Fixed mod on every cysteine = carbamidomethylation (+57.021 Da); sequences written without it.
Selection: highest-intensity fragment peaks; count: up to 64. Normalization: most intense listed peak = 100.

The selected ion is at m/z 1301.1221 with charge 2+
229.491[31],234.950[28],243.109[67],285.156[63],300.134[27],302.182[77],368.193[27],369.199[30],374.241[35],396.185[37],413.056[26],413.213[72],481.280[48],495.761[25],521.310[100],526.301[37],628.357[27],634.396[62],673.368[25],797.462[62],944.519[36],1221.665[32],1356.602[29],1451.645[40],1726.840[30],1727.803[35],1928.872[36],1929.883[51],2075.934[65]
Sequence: LGNQLFSDFQDDNYFYLFNLK (very high)
Modifications: none; Molecular formula: C123H169N27O36; Intensity explained: 62%; Bonds covered: 10 of 20; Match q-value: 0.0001; Precursor neutral mass: 2600.230 Da
Annotated peaks: int. NQ (243.109), b3 (285.156), y3 (374.241), b4-NH3 (396.185), b4 (413.213), y4 (521.310), b5 (526.301), y5 (634.396), b6 (673.368), y6 (797.462), y7 (944.519), y13 (1726.840), y15 (1928.872), y15 isotope (1929.883), y16 (2075.934)

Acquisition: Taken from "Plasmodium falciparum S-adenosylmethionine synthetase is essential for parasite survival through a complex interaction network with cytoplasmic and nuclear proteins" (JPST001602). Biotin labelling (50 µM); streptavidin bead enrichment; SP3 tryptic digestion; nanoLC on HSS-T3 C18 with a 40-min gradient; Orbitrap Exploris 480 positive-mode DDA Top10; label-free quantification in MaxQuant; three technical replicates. Recorded for this sample: organism: Plasmodium falciparum; strain: NF54; extract: streptavidin pull-down of biotinylated proteins; method: nanoLC-MS/MS Orbitrap Exploris 480 DDA positive mode. Digested with trypsin. The technique used to fragment the peptides was HCD.